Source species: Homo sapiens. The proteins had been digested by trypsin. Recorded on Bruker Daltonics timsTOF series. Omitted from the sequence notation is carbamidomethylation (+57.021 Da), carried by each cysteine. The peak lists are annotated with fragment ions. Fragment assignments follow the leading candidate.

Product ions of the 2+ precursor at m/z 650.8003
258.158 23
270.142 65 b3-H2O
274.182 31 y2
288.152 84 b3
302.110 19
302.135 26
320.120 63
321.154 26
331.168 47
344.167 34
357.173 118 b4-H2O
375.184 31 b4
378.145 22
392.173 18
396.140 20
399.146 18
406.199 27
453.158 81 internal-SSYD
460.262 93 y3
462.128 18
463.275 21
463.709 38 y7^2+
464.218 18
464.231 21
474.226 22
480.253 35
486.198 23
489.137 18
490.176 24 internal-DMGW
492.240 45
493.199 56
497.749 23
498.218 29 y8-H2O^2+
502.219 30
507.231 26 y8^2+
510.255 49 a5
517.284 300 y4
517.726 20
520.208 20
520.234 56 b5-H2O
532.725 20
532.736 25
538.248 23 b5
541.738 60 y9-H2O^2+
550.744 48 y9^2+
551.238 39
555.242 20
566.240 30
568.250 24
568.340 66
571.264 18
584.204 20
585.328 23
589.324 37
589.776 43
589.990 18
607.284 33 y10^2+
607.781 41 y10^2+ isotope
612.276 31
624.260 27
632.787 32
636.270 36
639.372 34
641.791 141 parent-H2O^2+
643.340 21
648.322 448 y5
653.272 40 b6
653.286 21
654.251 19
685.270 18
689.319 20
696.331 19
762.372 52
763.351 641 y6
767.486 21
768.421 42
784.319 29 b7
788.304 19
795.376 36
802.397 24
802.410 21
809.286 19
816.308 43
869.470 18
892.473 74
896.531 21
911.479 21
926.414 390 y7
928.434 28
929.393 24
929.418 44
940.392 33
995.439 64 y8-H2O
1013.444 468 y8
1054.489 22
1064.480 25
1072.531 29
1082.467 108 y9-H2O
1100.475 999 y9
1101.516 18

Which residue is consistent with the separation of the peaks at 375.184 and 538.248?
It works out to 163.064, which fits tyrosine (Y) (residue mass 163.063).

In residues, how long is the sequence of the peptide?
The peptide is 11 residues long.

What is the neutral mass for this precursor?
A neutral mass of 1299.586 Da follows from (m/z − 1.00728) × 2.

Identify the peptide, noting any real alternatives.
{"SLSSYDMGWVR": "99%"}

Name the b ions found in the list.
b3, b4, b5, b6 and b7.

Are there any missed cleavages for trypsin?
No missed sites.

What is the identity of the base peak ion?
Identity of m/z 1100.475: y9 - the last 9 residues (SSYDMGWVR), charge 1+.

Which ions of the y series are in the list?
y2, y3, y4, y5, y6, y7, y8, y9 and y10.